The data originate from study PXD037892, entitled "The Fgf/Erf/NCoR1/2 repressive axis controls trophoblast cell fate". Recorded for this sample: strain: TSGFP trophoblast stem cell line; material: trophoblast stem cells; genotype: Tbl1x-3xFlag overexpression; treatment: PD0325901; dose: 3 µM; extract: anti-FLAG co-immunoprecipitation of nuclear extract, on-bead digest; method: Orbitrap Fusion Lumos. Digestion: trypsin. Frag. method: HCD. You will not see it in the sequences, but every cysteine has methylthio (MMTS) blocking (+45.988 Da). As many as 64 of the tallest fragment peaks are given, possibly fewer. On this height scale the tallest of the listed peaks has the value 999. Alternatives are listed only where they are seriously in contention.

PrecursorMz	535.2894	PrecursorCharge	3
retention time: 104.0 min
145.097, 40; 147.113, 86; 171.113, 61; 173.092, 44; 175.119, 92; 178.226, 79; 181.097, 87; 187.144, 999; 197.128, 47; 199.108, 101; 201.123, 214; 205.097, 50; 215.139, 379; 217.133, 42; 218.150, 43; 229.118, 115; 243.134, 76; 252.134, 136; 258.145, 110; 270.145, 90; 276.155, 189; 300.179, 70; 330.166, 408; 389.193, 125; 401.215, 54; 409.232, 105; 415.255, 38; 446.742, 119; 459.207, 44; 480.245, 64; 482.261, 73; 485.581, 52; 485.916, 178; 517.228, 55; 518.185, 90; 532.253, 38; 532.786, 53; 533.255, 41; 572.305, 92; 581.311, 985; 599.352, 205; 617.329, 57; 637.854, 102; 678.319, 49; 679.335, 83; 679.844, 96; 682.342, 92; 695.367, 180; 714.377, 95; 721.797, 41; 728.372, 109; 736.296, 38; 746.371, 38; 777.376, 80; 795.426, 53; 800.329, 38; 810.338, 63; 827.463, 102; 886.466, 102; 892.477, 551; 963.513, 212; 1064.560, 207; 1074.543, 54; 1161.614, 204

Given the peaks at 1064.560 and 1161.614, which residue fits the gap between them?
Subtraction gives 97.054, which matches the residue mass of proline (P) (97.053).

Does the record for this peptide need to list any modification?
No, none.

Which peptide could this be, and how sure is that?
TLDLPTAPLYKDEK
Match confidence: near certain, 99%

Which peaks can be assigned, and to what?
145.097: int TA-CO, 147.113: y1+, 171.113: int PT-CO, 173.092: int TA, 181.097: int PT-H2O, 187.144: a2+, 197.128: b2-H2O+, 199.108: int PT, 201.123: int LD-CO, 215.139: b2+, 229.118: int LD, 252.134: int PTA-H2O, 258.145: y2-H2O+, 270.145: int PTA, 276.155: y2+, 330.166: b3+, 446.742: y7++, 482.261: y8++, 532.786: y9++, 572.305: y10-H2O++, 581.311: y10++, 617.329: int PLYKD, 637.854: y11++, 682.342: y5+, 695.367: y12++, 746.371: int PLYKDE, 795.426: y6+, 892.477: y7+, 963.513: y8+, 1064.560: y9+, 1161.614: y10+

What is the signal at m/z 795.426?
The peak at m/z 795.426 is the ion y6+, which here means the last 6 residues (LYKDEK), charge 1+.

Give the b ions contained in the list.
b2 and b3.

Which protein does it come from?
Ubiquitin carboxyl-terminal hydrolase 39 (Usp39, Q3TIX9), residues 391 to 404.

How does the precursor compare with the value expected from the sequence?
Theoretical m/z 535.2908; mass error -2.6 ppm.